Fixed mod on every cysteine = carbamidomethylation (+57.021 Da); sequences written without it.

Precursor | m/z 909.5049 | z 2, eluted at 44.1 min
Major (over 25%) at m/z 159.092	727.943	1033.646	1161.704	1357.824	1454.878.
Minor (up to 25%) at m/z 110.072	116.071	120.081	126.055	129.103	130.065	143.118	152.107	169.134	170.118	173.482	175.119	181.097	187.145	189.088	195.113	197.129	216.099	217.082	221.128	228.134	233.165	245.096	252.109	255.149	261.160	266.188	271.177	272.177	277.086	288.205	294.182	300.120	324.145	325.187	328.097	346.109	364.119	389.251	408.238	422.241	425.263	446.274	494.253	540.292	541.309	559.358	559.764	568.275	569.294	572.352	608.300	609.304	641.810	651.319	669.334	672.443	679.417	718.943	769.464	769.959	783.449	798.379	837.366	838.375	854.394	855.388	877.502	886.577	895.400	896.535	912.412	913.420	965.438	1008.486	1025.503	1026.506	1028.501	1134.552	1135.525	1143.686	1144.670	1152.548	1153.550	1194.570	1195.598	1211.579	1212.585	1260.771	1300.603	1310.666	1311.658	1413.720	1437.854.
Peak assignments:
727.943	y_12(2+)
1454.878	y_12
1357.824	y_11
1161.704	y_9
1033.646	y_8
175.119	y_1
120.081	imm F
877.502	prec-CH4SO(2+)
446.274	y_4
217.082	b_2
886.577	y_7
672.443	y_6
1260.771	y_10
422.241	internal PPVQ
364.119	b_3
559.358	y_5
294.182	internal PPV
169.134	internal PV-CO
189.088	a_2
300.120	b_3-CH4SO
679.417	y_11(2+)
325.187	internal PVQ
1144.670	y_9-NH3
197.129	internal PV
288.205	y_2
1437.854	y_12-NH3
718.943	y_12-H2O(2+)
228.134	internal VQ
572.352	y_9-H2O(2+)
195.113	internal PP
245.096	internal M(ox)P
346.109	b_3-H2O
271.177	y_2-NH3
277.086	internal EM(ox)
389.251	y_3
1143.686	y_9-H2O
Matches:
* SEM(ox)PPVQFK(hib)LLGTLR: 0.90
PTMs: oxidation on M3 and hydroxyisobutyrylation on K9; Molecular formula: C82H136N20O24S; Calculated monoisotopic mass: 1816.9757 Da; Precursor error: +10.7 ppm; Matched intensity: 59%; Backbone bonds with an ion: 13 of 14; Stretches of unproven order: S1-E2

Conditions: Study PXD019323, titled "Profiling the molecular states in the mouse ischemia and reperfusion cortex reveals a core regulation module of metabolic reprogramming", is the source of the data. Species: Mus musculus. Enzyme: trypsin. Tandem mass spectra were obtained on Q Exactive Plus by means of HCD fragmentation.